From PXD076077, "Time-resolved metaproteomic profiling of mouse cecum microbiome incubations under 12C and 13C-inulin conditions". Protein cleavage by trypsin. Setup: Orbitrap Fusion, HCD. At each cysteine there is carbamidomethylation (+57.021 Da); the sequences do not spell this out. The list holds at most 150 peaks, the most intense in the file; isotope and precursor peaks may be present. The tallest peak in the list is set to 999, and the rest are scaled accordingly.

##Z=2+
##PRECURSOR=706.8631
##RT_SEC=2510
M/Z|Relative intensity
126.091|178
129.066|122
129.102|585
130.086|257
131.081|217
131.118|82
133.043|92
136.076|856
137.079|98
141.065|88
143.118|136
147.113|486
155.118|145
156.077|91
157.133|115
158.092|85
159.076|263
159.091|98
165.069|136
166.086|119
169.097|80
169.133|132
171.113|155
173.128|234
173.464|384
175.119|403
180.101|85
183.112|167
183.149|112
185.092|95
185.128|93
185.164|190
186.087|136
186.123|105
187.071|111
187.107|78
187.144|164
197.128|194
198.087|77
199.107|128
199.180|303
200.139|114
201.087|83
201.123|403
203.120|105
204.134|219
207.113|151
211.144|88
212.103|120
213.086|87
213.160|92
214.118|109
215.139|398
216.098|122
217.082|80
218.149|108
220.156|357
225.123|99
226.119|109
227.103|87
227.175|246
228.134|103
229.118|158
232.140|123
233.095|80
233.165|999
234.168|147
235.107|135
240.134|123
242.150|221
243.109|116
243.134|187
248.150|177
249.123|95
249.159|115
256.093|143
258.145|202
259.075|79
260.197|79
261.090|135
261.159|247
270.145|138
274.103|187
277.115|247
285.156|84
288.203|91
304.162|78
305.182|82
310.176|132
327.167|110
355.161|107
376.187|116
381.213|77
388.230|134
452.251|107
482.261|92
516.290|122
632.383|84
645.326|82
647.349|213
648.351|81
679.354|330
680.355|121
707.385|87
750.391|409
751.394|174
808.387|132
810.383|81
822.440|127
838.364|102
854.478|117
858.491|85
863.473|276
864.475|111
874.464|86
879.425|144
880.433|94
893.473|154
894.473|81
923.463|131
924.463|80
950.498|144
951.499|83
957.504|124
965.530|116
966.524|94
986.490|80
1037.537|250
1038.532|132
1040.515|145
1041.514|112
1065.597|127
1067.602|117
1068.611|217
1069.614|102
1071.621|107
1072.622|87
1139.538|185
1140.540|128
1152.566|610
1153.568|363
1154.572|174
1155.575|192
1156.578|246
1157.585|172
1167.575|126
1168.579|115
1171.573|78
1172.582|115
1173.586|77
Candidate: FIDSSLAYQGVGR (99%)
Calculated monoisotopic mass: 1411.7096 Da; Intensity explained: 30%; Cleavages seen: 10 of 12; Neutral mass: 1411.712 Da; Residues the ladder does not order: F1-I2, G10-V11
Peak assignments:
175.12 → y1
232.14 → y2
388.23 → y4
516.29 → y5
679.35 → y6
750.39 → y7
863.47 → y8
950.50 → y9
1037.54 → y10
1152.57 → y11
261.16 → b2
376.19 → b3
158.09 → y1-NH3
645.33 → b6-H2O
879.43 → b8-H2O
233.17 → a2
214.12 → int GVG
285.16 → int QGV
136.08 → Y immonium
137.08 → Y immonium isotope
234.17 → a2 isotope
680.36 → y6 isotope
751.39 → y7 isotope
864.48 → y8 isotope
880.43 → b8-H2O isotope
951.50 → y9 isotope
1038.53 → y10 isotope
1153.57 → y11 isotope
1154.57 → y11 2nd isotope
1155.58 → y11 3rd isotope